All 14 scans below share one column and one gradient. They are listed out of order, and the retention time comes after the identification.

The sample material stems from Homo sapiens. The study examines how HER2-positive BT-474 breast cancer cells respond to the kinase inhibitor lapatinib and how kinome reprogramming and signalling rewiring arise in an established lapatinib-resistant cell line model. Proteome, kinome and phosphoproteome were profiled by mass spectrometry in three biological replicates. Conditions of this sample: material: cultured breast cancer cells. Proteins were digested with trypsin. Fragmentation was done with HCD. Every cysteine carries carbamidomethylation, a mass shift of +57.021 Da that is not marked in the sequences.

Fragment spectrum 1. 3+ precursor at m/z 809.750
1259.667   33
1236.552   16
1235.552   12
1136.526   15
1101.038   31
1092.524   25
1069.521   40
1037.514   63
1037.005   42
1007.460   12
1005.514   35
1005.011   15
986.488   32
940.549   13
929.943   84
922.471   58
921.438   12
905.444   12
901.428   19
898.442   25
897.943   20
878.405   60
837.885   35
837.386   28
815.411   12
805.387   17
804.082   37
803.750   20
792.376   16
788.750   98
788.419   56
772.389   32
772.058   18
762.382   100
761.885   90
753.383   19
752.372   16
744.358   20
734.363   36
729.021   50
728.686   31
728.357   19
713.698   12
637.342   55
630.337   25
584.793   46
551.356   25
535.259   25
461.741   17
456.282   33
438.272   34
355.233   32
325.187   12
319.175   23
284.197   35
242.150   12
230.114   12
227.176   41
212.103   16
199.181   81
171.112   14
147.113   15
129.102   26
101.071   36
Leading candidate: LLQTIGKGEFGDVM[Oxidation]LGDYRGNK
How sure: 99%
Peak identities: 147.113 = y1, 637.342 = y5, 319.175 = y5++, 752.372 = y6, 922.471 = y8, 461.741 = y8++, 1069.521 = y9, 535.259 = y9++, 584.793 = y10++, 744.358 = y13++, 837.386 = y15++, 901.428 = y16++, 929.943 = y17++, 986.488 = y18++, 1037.005 = y19++, 1101.038 = y20++, 772.058 = y21+++, 227.176 = b2, 355.233 = b3, 456.282 = b4, 940.549 = b9, 1259.667 = b12, 630.337 = b12++, 753.383 = b14++, 129.102 = y1-H2O, 734.363 = y6-H2O, 905.444 = y8-NH3, 1005.514 = y9-CH4SO, 805.387 = y15-CH4SO++, 897.943 = y17-CH4SO++, 921.438 = y17-NH3++, 1005.011 = y19-CH4SO++, 1092.524 = y20-NH3++, 438.272 = b4-H2O, 551.356 = b5-H2O, 199.181 = a2, 788.419 = prec-CH4SO+++, 803.750 = prec-H2O+++, 804.082 = prec-NH3+++, 171.112 = int. IG, 212.103 = int. QT-H2O, 230.114 = int. QT, 242.150 = int. LQ, 101.071 = imm Q, 772.389 = y21+++ isotope, 788.750 = prec-CH4SO+++ isotope, 837.885 = y15++ isotope, 898.442 = y17-CH4SO++ isotope, 1037.514 = y19++ isotope
RT: 77.7 min

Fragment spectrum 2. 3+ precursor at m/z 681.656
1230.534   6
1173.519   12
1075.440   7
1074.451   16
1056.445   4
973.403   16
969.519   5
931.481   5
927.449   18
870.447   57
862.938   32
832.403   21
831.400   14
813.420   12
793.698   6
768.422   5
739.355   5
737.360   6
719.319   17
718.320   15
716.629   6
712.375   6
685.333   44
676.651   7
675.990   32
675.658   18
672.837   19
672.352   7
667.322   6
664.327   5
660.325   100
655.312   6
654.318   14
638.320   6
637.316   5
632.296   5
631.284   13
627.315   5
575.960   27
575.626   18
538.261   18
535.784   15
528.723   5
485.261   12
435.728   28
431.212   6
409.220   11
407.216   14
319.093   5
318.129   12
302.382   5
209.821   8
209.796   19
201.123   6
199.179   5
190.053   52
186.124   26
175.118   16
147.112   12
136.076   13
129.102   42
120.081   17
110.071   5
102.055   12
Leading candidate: [Acetyl]-M[Oxidation]EPGRGGTETVGKFEFSR
How sure: 99%
Peak identities: 175.118 = y1, 409.220 = y3, 538.261 = y4, 685.333 = y5, 813.420 = y6, 407.216 = y6++, 870.447 = y7, 435.728 = y7++, 969.519 = y8, 485.261 = y8++, 535.784 = y9++, 862.938 = y16++, 575.626 = y16+++, 927.449 = y17++, 190.053 = b1, 319.093 = b2, 973.403 = b9, 1074.451 = b10, 1173.519 = b11, 1230.534 = b12, 667.322 = y5-H2O, 1056.445 = b10-H2O, 528.723 = b10-H2O++, 660.325 = prec-CH4SO+++, 675.658 = prec-H2O+++, 675.990 = prec-NH3+++, 186.124 = int. GK, 201.123 = int. TV, 431.212 = int. TETV, 102.055 = imm E, 120.081 = imm F, 575.960 = y16+++ isotope
RT: 62.8 min

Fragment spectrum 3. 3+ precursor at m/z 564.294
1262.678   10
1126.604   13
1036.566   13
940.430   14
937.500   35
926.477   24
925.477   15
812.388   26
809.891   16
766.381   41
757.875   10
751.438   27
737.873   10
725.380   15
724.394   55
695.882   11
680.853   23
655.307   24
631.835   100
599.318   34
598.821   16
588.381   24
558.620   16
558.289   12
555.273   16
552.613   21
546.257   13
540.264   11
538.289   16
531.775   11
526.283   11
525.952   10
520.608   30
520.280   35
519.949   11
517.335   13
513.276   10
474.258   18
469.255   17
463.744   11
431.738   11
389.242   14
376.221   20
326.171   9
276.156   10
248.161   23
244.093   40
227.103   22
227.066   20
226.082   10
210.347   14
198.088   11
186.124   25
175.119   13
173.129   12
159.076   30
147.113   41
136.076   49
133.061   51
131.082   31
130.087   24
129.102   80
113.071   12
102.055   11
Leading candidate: DQGKPEVGEYAKLEK
How sure: 99%
Peak identities: 147.113 = y1, 276.156 = y2, 389.242 = y3, 517.335 = y4, 751.438 = y6, 376.221 = y6++, 937.500 = y8, 469.255 = y8++, 1036.566 = y9, 1262.678 = y11, 631.835 = y11++, 695.882 = y12++, 724.394 = y13++, 525.952 = y14+++, 244.093 = b2, 655.307 = b6, 940.430 = b9, 129.102 = y1-H2O, 130.087 = y1-NH3, 431.738 = y7-H2O++, 226.082 = b2-H2O, 227.066 = b2-NH3, 558.289 = prec-H2O+++, 558.620 = prec-NH3+++, 186.124 = int. GK, 227.103 = int. PE, 326.171 = int. PEV, 102.055 = imm E, 136.076 = imm Y, 526.283 = y14+++ isotope
RT: 45.8 min

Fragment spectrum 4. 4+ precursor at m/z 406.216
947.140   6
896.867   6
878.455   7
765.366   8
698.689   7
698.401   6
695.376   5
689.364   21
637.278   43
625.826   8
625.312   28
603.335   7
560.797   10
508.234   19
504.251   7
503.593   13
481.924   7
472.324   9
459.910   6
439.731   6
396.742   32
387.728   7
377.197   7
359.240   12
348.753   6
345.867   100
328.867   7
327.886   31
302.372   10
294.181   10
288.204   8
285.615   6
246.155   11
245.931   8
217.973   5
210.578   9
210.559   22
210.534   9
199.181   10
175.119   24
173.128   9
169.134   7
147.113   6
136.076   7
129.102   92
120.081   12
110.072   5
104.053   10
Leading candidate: IMKELEIKEMMAR
How sure: 99%
Peak identities: 175.119 = y1, 246.155 = y2, 377.197 = y3, 508.234 = y4, 637.278 = y5, 765.366 = y6, 878.455 = y7, 439.731 = y7++, 504.251 = y8++, 560.797 = y9++, 625.312 = y10++, 689.364 = y11++, 459.910 = y11+++, 503.593 = y12+++, 104.053 = imm M
RT: 70.5 min

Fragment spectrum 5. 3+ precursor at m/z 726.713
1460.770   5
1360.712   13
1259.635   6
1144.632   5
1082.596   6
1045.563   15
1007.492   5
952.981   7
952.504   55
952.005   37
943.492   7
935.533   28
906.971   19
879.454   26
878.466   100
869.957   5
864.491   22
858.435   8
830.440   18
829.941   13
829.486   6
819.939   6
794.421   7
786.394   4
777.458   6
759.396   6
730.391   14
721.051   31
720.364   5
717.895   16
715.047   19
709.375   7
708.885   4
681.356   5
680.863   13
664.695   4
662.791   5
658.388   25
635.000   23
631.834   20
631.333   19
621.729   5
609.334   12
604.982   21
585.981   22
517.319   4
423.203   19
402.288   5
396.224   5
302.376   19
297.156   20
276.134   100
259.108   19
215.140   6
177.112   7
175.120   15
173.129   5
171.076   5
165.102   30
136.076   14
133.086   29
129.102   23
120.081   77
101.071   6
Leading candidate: FQFPAQVTDVSENAKDLIR
How sure: 99%
Peak identities: 175.120 = y1, 829.486 = y7, 1045.563 = y9, 1144.632 = y10, 1360.712 = y12, 680.863 = y12++, 730.391 = y13++, 794.421 = y14++, 829.941 = y15++, 878.466 = y16++, 585.981 = y16+++, 952.005 = y17++, 635.000 = y17+++, 276.134 = b2, 423.203 = b3, 869.957 = y16-NH3++, 943.492 = y17-NH3++, 259.108 = b2-NH3, 297.156 = int. PAQ, 396.224 = int. PAQV, 101.071 = imm Q, 120.081 = imm F, 830.440 = y15++ isotope, 952.504 = y17++ isotope
RT: 100.5 min

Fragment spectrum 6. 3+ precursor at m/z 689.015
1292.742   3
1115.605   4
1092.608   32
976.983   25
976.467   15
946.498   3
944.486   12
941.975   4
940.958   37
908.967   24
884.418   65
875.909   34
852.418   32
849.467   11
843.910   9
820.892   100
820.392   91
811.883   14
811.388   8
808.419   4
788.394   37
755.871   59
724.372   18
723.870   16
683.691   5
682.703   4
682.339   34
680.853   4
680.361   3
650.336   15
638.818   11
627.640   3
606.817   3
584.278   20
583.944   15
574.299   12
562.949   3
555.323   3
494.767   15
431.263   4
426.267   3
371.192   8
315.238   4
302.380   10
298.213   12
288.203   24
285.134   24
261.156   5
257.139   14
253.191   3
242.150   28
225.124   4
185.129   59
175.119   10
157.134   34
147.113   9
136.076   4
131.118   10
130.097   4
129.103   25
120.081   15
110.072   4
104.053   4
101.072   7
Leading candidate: LALQEFSELNERM[Oxidation]AELR
How sure: 99%
Peak identities: 175.119 = y1, 288.203 = y2, 574.299 = y9++, 638.818 = y10++, 682.339 = y11++, 755.871 = y12++, 820.392 = y13++, 884.418 = y14++, 940.958 = y15++, 627.640 = y15+++, 185.129 = b2, 298.213 = b3, 426.267 = b4, 606.817 = y10-CH4SO++, 650.336 = y11-CH4SO++, 723.870 = y12-CH4SO++, 788.394 = y13-CH4SO++, 811.388 = y13-H2O++, 811.883 = y13-NH3++, 852.418 = y14-CH4SO++, 875.909 = y14-NH3++, 908.967 = y15-CH4SO++, 157.134 = a2, 242.150 = int. LQ, 371.192 = int. LQE, 101.072 = imm Q, 104.053 = imm M, 120.081 = imm F, 724.372 = y12-CH4SO++ isotope, 820.892 = y13++ isotope
RT: 84.7 min

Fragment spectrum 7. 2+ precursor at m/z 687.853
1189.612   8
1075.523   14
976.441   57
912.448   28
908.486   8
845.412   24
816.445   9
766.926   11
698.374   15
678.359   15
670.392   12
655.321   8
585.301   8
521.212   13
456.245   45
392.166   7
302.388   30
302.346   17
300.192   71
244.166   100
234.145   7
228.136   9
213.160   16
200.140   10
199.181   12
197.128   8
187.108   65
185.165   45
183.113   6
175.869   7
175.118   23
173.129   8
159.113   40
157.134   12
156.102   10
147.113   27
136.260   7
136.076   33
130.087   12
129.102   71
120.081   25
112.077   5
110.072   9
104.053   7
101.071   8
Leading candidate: SVLVMM[Oxidation]LEPDPK
How sure: 98%
Peak identities: 147.113 = y1, 244.166 = y2, 456.245 = y4, 698.374 = y6, 845.412 = y7, 976.441 = y8, 1075.523 = y9, 187.108 = b2, 300.192 = b3, 129.102 = y1-H2O, 130.087 = y1-NH3, 912.448 = y8-CH4SO, 159.113 = a2, 185.165 = int. VL-CO, 213.160 = int. VL, 392.166 = int. MM[Oxidation]L, 521.212 = int. MM[Oxidation]LE, 104.053 = imm M
RT: 83.1 min

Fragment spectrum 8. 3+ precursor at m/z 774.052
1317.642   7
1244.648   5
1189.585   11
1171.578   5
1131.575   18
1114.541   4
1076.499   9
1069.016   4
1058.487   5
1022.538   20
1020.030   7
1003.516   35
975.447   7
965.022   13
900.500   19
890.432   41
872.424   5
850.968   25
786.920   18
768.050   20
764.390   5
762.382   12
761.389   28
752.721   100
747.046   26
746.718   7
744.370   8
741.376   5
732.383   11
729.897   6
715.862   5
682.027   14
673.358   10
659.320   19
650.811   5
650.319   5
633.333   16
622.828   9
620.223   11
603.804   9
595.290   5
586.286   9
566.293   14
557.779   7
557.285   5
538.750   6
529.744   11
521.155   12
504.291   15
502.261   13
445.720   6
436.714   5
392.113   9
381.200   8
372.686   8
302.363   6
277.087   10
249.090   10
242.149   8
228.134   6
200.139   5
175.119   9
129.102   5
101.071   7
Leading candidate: M[Oxidation]EDEVKNLTLQLEQESNKR
How sure: 99%
Peak identities: 175.119 = y1, 504.291 = y4, 633.333 = y5, 761.389 = y6, 381.200 = y6++, 890.432 = y7, 445.720 = y7++, 1003.516 = y8, 502.261 = y8++, 1131.575 = y9, 566.293 = y9++, 1244.648 = y10, 622.828 = y10++, 673.358 = y11++, 729.897 = y12++, 786.920 = y13++, 850.968 = y14++, 900.500 = y15++, 965.022 = y16++, 1022.538 = y17++, 682.027 = y17+++, 277.087 = b2, 392.113 = b3, 521.155 = b4, 620.223 = b5, 975.447 = b8, 1076.499 = b9, 538.750 = b9++, 1189.585 = b10, 595.290 = b10++, 1317.642 = b11, 659.320 = b11++, 715.862 = b12++, 744.370 = y6-NH3, 372.686 = y6-NH3++, 872.424 = y7-H2O, 436.714 = y7-H2O++, 1114.541 = y9-NH3, 557.285 = y9-H2O++, 557.779 = y9-NH3++, 1058.487 = b9-H2O, 529.744 = b9-H2O++, 1171.578 = b10-H2O, 586.286 = b10-H2O++, 650.319 = b11-H2O++, 650.811 = b11-NH3++, 249.090 = a2, 752.721 = prec-CH4SO+++, 768.050 = prec-H2O+++, 200.139 = int. NL-CO, 228.134 = int. NL, 242.149 = int. LQ, 101.071 = imm Q
RT: 75.6 min

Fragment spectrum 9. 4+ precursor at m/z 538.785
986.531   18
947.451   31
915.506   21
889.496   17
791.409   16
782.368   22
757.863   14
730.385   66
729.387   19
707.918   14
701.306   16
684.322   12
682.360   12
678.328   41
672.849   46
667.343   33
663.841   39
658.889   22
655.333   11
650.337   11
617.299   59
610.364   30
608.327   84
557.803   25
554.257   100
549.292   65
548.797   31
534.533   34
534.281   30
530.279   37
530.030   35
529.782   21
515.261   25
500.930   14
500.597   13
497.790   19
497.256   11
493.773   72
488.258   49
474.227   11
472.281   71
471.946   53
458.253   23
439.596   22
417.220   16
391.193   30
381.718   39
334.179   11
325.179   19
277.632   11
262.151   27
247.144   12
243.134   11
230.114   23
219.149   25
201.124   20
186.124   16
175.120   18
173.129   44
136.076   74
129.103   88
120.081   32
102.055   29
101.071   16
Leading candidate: QQKFYLETQAGKLEAQNR
How sure: 99%
Peak identities: 175.120 = y1, 417.220 = y3, 488.258 = y4, 617.299 = y5, 730.385 = y6, 915.506 = y8, 458.253 = y8++, 986.531 = y9, 493.773 = y9++, 557.803 = y10++, 608.327 = y11++, 672.849 = y12++, 729.387 = y13++, 548.797 = y10-H2O++, 549.292 = y10-NH3++, 663.841 = y12-H2O++, 515.261 = b4-NH3, 678.328 = b5-NH3, 791.409 = b6-NH3, 101.071 = a1, 534.281 = prec-H2O++++, 534.533 = prec-NH3++++, 186.124 = int. GK, 230.114 = int. TQ, 243.134 = int. LE, 102.055 = imm E, 120.081 = imm F, 136.076 = imm Y
RT: 60.0 min

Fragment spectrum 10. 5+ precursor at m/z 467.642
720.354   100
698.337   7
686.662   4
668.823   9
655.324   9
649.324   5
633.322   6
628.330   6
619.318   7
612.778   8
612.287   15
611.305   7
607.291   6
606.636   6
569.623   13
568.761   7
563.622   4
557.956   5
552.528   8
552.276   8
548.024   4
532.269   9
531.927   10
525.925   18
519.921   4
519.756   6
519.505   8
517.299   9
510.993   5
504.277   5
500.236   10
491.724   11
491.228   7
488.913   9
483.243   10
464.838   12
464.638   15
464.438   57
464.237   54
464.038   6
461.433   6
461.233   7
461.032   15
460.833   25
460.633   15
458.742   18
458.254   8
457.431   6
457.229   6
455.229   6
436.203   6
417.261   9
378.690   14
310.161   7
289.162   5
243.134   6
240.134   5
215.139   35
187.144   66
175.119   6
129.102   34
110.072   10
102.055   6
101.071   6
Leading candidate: KLEEQLEKISHQDHSDKNR
How sure: 99%
Peak identities: 175.119 = y1, 289.162 = y2, 417.261 = y3, 619.318 = y5, 310.161 = y5++, 378.690 = y6++, 436.203 = y7++, 500.236 = y8++, 568.761 = y9++, 612.287 = y10++, 668.823 = y11++, 488.913 = y12+++, 531.927 = y13+++, 569.623 = y14+++, 655.324 = y16+++, 698.337 = y17+++, 628.330 = b5, 491.228 = y8-H2O++, 491.724 = y8-NH3++, 483.243 = b4-NH3, 611.305 = b5-NH3, 464.038 = prec-H2O^5, 464.237 = prec-NH3^5, 101.071 = imm Q, 102.055 = imm E, 110.072 = imm H, 464.438 = prec-NH3^5 isotope, 464.638 = prec-NH3^5 2nd isotope, 464.838 = prec-NH3^5 3rd isotope
RT: 40.6 min

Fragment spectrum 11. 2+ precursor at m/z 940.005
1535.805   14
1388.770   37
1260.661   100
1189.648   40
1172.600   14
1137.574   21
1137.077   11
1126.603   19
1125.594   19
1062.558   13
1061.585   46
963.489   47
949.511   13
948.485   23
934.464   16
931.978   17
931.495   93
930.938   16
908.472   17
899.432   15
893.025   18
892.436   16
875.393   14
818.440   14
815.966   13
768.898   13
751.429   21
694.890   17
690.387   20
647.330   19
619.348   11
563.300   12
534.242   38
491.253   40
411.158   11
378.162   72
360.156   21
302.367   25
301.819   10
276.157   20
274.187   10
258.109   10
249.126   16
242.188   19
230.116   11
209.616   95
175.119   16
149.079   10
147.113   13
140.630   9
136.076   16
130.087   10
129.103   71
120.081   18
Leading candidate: FTELKAQLSTILEEEK
How sure: 99%
Peak identities: 147.113 = y1, 276.157 = y2, 534.242 = y4, 647.330 = y5, 948.485 = y8, 1061.585 = y9, 1189.648 = y10, 1260.661 = y11, 1388.770 = y12, 694.890 = y12++, 751.429 = y13++, 815.966 = y14++, 249.126 = b2, 378.162 = b3, 491.253 = b4, 619.348 = b5, 690.387 = b6, 818.440 = b7, 129.103 = y1-H2O, 130.087 = y1-NH3, 1172.600 = y10-NH3, 360.156 = b3-H2O, 931.495 = prec-NH3++, 242.188 = int. LK, 120.081 = imm F
RT: 90.9 min

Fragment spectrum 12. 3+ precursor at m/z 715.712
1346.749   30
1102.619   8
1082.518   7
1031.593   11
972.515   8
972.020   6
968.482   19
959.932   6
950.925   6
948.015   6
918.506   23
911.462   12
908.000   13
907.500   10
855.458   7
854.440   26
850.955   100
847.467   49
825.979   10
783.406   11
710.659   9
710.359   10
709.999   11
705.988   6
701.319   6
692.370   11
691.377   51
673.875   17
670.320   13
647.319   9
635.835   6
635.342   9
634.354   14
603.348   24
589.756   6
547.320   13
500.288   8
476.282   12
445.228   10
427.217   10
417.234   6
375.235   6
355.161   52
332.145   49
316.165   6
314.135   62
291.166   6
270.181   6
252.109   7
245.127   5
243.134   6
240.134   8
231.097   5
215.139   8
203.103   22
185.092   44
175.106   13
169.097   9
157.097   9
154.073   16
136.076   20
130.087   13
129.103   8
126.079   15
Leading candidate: TTELPAADPFALAPFPSKSGK
How sure: 99%
Peak identities: 291.166 = y3, 603.348 = y6, 847.467 = y8, 918.506 = y9, 1031.593 = y10, 1102.619 = y11, 1346.749 = y13, 673.875 = y13++, 850.955 = y17++, 907.500 = y18++, 972.020 = y19++, 203.103 = b2, 332.145 = b3, 445.228 = b4, 129.103 = y1-H2O, 130.087 = y1-NH3, 185.092 = b2-H2O, 314.135 = b3-H2O, 427.217 = b4-H2O, 175.106 = a2, 417.234 = a4, 169.097 = int. PA, 215.139 = int. EL-CO, 231.097 = int. TE, 240.134 = int. PAA, 243.134 = int. EL, 245.127 = int. PF, 316.165 = int. PFA, 355.161 = int. PAAD, 500.288 = int. PFALA, 908.000 = y18++ isotope, 972.515 = y19++ isotope
RT: 97.7 min

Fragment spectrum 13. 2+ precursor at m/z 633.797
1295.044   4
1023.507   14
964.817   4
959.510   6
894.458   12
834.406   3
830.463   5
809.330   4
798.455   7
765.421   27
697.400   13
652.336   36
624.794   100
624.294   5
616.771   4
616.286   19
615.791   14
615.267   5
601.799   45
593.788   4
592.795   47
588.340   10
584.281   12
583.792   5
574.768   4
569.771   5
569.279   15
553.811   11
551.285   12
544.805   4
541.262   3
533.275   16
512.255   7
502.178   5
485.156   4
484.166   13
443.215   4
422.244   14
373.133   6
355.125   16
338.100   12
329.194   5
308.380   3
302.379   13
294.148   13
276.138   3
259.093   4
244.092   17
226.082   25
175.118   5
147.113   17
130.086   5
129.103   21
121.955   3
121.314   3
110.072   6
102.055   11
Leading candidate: ENEELTEKM[Oxidation]K
How sure: 99%
Peak identities: 147.113 = y1, 294.148 = y2, 422.244 = y3, 551.285 = y4, 652.336 = y5, 765.421 = y6, 894.458 = y7, 1023.507 = y8, 512.255 = y8++, 569.279 = y9++, 244.092 = b2, 373.133 = b3, 502.178 = b4, 615.267 = b5, 129.103 = y1-H2O, 130.086 = y1-NH3, 276.138 = y2-H2O, 533.275 = y4-H2O, 588.340 = y5-CH4SO, 830.463 = y7-CH4SO, 959.510 = y8-CH4SO, 226.082 = b2-H2O, 355.125 = b3-H2O, 484.166 = b4-H2O, 485.156 = b4-NH3, 102.055 = a1, 601.799 = prec-CH4SO++, 624.794 = prec-H2O++, 259.093 = int. EE
RT: 20.9 min

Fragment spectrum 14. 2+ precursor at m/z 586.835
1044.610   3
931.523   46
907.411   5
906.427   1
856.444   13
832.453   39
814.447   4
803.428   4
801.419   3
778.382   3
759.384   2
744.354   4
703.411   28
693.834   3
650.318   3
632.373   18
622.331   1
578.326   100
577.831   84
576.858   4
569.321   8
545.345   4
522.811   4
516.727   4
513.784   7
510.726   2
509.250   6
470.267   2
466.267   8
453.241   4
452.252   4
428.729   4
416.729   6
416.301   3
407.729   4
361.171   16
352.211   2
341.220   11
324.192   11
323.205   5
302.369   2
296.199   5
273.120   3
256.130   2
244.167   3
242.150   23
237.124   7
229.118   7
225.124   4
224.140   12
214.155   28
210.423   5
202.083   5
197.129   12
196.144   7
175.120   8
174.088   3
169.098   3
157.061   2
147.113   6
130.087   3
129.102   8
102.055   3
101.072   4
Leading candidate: QLVEASERLK
How sure: 99%
Peak identities: 147.113 = y1, 416.301 = y3, 545.345 = y4, 632.373 = y5, 703.411 = y6, 352.211 = y6++, 832.453 = y7, 416.729 = y7++, 931.523 = y8, 466.267 = y8++, 1044.610 = y9, 522.811 = y9++, 242.150 = b2, 341.220 = b3, 470.267 = b4, 513.784 = b9++, 129.102 = y1-H2O, 130.087 = y1-NH3, 814.447 = y7-H2O, 407.729 = y7-H2O++, 224.140 = b2-H2O, 225.124 = b2-NH3, 323.205 = b3-H2O, 324.192 = b3-NH3, 452.252 = b4-H2O, 453.241 = b4-NH3, 101.072 = a1, 214.155 = a2, 577.831 = prec-H2O++, 578.326 = prec-NH3++, 229.118 = int. VE, 102.055 = imm E
Probably co-isolated: NSATSADEQPHIGNYR/3 at m/z 587.27, with 175.120 = y1, 202.083 = b2, 273.120 = b3, 509.250 = y4, 622.331 = y5, 856.444 = y7
RT: 41.0 min